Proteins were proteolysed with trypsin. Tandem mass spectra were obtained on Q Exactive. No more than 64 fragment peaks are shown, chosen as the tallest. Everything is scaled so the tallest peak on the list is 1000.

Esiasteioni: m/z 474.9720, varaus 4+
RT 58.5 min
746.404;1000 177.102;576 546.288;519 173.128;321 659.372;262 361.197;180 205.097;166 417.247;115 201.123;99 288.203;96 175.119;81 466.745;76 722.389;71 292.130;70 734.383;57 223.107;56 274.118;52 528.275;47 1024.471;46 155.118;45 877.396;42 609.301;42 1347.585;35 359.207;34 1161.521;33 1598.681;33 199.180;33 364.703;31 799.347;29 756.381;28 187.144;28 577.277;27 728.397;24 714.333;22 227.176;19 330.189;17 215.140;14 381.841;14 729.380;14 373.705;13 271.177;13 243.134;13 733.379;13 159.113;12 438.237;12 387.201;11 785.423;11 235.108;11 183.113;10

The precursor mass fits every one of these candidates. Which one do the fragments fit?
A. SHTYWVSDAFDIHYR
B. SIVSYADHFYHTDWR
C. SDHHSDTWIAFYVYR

The answer is B.

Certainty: confident
Identified fragments:
ion	m/z
a2	173.128
y2	361.197
b2	201.123
y1	175.119
y7	1024.471
y6	877.396
y10	1347.585
y8	1161.521
y12^2	799.347
y4	577.277
y5	714.333
b2-H2O	183.113